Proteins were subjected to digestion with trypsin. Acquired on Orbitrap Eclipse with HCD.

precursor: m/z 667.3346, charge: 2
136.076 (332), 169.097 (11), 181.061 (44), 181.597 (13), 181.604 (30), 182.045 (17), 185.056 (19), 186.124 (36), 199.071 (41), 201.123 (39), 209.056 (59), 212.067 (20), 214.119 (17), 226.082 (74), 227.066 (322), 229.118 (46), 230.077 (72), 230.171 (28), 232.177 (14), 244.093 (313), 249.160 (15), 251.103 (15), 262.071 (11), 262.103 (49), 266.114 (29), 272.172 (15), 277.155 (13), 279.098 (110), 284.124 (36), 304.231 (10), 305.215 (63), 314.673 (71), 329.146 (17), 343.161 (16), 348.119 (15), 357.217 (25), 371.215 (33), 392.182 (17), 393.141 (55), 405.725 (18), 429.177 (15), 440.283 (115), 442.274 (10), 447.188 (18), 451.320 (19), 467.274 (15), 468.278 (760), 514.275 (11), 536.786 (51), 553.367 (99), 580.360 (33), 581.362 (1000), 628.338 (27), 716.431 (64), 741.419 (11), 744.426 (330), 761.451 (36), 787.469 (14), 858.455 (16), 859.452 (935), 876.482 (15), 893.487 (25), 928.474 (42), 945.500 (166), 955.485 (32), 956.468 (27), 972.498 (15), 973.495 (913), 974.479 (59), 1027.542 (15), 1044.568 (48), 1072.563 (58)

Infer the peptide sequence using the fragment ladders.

In neutral form, the 2+ precursor at m/z 667.3346 has a mass of 1332.655 Da.

Stepping through the b ions from the N-terminus, beginning from a proton (1.007):
b1 468.278: +467.271 = Y with the terminal +304.21
b2 581.362: +113.084 = L/I
b3 744.426: +163.064 = Y
b4 859.452: +115.026 = D
b5 973.495: +114.043 = N
b6 1072.563: +99.068 = V
Final b -> MH+ less water: 243.09 = a gap that may be D + Q, or E + N, or G + W (this step gives no order)

Putting the steps together: [TMTpro]-YLYDNV[243.09]. This is not a full sequence. L = Leu or Ile.

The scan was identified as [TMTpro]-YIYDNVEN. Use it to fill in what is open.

243.09 = EN (calculated 243.086)
Whole peptide: calculated 1332.652 Da, measured 1332.655.

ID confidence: almost certain
Peak labels:
262.103  y2
468.278  b1
581.362  b2
744.426  b3
859.452  b4
973.495  b5
1072.563  b6
244.093  y2-H2O
343.161  y3-H2O
955.485  b5-H2O
956.468  b5-NH3
440.283  a1
553.367  a2
716.431  a3
945.500  a5
1044.568  a6
186.124  internal NV-CO
201.123  internal VE-CO
214.119  internal NV
229.118  internal VE
230.077  internal DN
249.160  internal IY-CO
251.103  internal YD-CO
277.155  internal IY
279.098  internal YD
329.146  internal DNV
392.182  internal IYD
393.141  internal YDN
136.076  imm(Y)
305.215  tag ion